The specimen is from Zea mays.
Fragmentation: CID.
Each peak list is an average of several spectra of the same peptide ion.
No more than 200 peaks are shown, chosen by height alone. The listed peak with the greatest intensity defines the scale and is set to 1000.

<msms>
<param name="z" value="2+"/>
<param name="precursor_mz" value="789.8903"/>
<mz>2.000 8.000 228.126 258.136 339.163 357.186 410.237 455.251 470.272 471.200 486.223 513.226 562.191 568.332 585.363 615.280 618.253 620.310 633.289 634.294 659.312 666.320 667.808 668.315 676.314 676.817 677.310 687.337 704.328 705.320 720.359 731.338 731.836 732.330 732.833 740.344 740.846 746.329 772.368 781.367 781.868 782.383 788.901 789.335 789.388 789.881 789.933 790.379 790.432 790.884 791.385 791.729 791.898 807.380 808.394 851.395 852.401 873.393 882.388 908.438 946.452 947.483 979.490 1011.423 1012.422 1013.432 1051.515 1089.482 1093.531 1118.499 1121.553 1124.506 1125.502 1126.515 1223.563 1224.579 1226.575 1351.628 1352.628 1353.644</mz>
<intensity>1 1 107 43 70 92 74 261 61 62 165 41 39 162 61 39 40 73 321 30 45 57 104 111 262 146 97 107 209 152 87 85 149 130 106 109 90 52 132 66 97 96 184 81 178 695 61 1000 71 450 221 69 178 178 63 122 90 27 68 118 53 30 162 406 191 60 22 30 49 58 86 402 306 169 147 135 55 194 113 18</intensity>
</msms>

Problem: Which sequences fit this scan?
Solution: VQQVIC[Carbamidomethyl]FAFHDSK 99%

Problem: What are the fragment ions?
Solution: {"228.126": "b2+", "339.163": "b3-NH3+", "455.251": "b4+", "486.223": "y4+", "568.332": "b5+", "615.280": "y5-H2O+", "633.289": "y5+", "634.294": "y5+ 13C", "667.808": "y11-NH3++", "668.315": "y11-NH3++ 13C", "676.314": "y11++", "676.817": "y11++ 13C", "677.310": "y11++ 13C2", "704.328": "y6+", "705.320": "y6+ 13C", "731.338": "y12-H2O++", "731.836": "y12-NH3++", "732.330": "y12-NH3++ 13C", "732.833": "y12-NH3++ 13C2", "740.344": "y12++", "740.846": "y12++ 13C", "781.367": "precursor-NH3++", "781.868": "precursor-NH3++ 13C", "789.881": "precursor++", "790.379": "precursor++ 13C", "790.884": "precursor++ 13C2", "791.385": "precursor++ 13C3", "851.395": "y7+", "852.401": "y7+ 13C", "946.452": "b8+", "1011.423": "y8+", "1012.422": "y8+ 13C", "1013.432": "y8+ 13C2", "1093.531": "b9+", "1124.506": "y9+", "1125.502": "y9+ 13C", "1126.515": "y9+ 13C2", "1223.563": "y10+", "1224.579": "y10+ 13C", "1351.628": "y11+", "1352.628": "y11+ 13C", "1353.644": "y11+ 13C2"}

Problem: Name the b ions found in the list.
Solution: b2, b4, b5, b8 and b9.

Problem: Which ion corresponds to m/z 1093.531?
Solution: The ion b9+ gives the peak at m/z 1093.531; it corresponds to the first 9 residues (VQQVICFAF), charge 1+.